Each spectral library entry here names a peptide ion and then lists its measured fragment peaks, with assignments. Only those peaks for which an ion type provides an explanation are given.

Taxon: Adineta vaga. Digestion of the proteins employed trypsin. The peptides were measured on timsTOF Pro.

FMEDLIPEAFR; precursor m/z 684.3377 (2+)
251.12	11	a2+
279.11	4	b2+
358.16	4	int EDL
376.12	5	int MED
393.23	5	y3+
471.24	3	int EDLI
489.21	4	int MEDL
523.19	12	b4+
602.29	8	y5-NH3+
608.28	7	a5+
619.32	100	y5+
636.27	19	b5+
732.41	30	y6+
749.36	4	b6+
845.49	11	y7+
960.52	28	y8+
1089.56	25	y9+
1220.59	4	y10+
Estimated probability: 0.99

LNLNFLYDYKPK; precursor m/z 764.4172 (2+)
228.14	25	b2+
244.16	14	y2+
292.16	11	int YK
341.22	29	b3+
342.18	10	int NLN
372.26	13	y3+
375.20	28	int LNF
438.24	13	b4-NH3+
455.26	19	b4+
535.32	60	y4+
539.25	25	int FLYD
570.26	13	int YDYK
574.34	10	a5+
585.30	14	b5-NH3+
602.33	28	b5+
650.35	52	y5+
707.88	11	y11++
715.42	13	b6+
755.91	11	precursor-NH3++
813.41	100	y6+
926.50	79	y7+
1073.56	38	y8+
1187.61	32	y9+
1300.69	14	y10+
Estimated probability: 0.99

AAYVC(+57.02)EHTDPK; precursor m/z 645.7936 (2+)
226.16	7	y2-H2O+
244.17	79	y2+
306.15	28	b3+
354.14	14	int HTD
359.19	7	y3+
377.22	12	a4+
405.22	8	b4+
427.14	9	int C(+57.02)EH
460.24	10	y4+
483.18	11	int EHTD
493.23	8	y8++
528.19	7	int C(+57.02)EHT
574.76	25	y9++
579.29	5	y5-H2O+
597.30	30	y5+
610.28	12	y10++
694.29	5	b6+
726.34	26	y6+
803.35	11	a7+
831.35	21	b7+
868.36	11	y7-H2O+
869.36	9	y7-NH3+
886.37	100	y7+
932.39	13	b8+
967.43	5	y8-H2O+
985.44	56	y8+
1029.41	15	b9-H2O+
1047.42	96	b9+
1148.50	22	y9+
Estimated probability: 0.99

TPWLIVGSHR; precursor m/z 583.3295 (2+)
256.14	5	int PW-CO
284.14	12	int PW
385.19	24	b3+
397.22	5	int PWL
399.21	8	y3+
456.23	28	y4+
470.28	8	a4+
498.27	21	b4+
510.31	6	int PWLI
532.80	18	y9++
538.28	4	y5-NH3+
555.30	68	y5+
611.36	6	b5+
668.38	100	y6+
764.44	3	y7-NH3+
781.47	65	y7+
967.55	44	y8+
Estimated probability: 0.99